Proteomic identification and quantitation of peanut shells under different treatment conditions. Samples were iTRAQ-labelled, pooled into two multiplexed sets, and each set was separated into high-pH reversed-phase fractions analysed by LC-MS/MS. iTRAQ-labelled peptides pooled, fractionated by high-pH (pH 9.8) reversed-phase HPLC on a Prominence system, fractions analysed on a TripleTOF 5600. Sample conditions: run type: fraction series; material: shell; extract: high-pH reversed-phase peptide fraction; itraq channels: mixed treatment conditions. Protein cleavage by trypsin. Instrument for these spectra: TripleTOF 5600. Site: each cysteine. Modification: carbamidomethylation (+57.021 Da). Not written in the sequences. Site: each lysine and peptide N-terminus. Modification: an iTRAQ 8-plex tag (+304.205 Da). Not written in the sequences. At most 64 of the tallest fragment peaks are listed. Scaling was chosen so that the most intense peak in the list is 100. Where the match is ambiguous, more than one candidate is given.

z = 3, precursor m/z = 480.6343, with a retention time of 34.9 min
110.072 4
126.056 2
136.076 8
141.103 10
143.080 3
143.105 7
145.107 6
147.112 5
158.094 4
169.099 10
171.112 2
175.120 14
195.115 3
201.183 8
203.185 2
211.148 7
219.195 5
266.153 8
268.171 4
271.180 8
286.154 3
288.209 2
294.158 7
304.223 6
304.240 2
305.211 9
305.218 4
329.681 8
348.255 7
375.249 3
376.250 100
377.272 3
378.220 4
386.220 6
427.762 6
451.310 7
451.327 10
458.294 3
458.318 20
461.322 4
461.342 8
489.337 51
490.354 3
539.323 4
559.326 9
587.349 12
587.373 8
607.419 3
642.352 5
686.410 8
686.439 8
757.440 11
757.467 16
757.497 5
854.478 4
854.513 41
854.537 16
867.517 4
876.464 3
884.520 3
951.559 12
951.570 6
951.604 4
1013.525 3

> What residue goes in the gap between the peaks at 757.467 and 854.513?
The difference is 97.046, which corresponds to proline (P), residue mass 97.053.

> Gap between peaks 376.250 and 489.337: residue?
The residue mass of leucine or isoleucine (L/I) is 113.084, which matches the gap of 113.087.

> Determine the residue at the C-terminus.
Arginine, written R.

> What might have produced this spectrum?
AIPPAVEGLLR (99%)

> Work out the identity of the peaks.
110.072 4 ?
126.056 2 ?
136.076 8 ?
141.103 10 int(PA-CO)
143.080 3 ?
143.105 7 ?
145.107 6 ?
147.112 5 ?
158.094 4 y1-NH3
169.099 10 int(PA)
171.112 2 int(AV)
175.120 14 y1
195.115 3 int(PP)
201.183 8 ?
203.185 2 ?
211.148 7 ?
219.195 5 ?
266.153 8 int(PPA)
268.171 4 ?
271.180 8 y2-NH3
286.154 3 ?
288.209 2 y2
294.158 7 ?
304.223 6 ?
304.240 2 ?
305.211 9 ?
305.218 4 ?
329.681 8 ?
348.255 7 a1
375.249 3 ?
376.250 100 b1
377.272 3 ?
378.220 4 ?
386.220 6 ?
427.762 6 y8^2
451.310 7 ?
451.327 10 ?
458.294 3 ?
458.318 20 y4
461.322 4 ?
461.342 8 a2
489.337 51 b2
490.354 3 ?
539.323 4 ?
559.326 9 ?
587.349 12 y5
587.373 8 ?
607.419 3 ?
642.352 5 ?
686.410 8 y6
686.439 8 ?
757.440 11 ?
757.467 16 y7
757.497 5 ?
854.478 4 ?
854.513 41 y8
854.537 16 ?
867.517 4 ?
876.464 3 ?
884.520 3 ?
951.559 12 y9
951.570 6 ?
951.604 4 ?
1013.525 3 ?

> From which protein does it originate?
K Homology domain-containing protein (Ahy_A02g008888, A0A445EFN7), residues 221 to 231 (not unique: other genes encoding it, 1).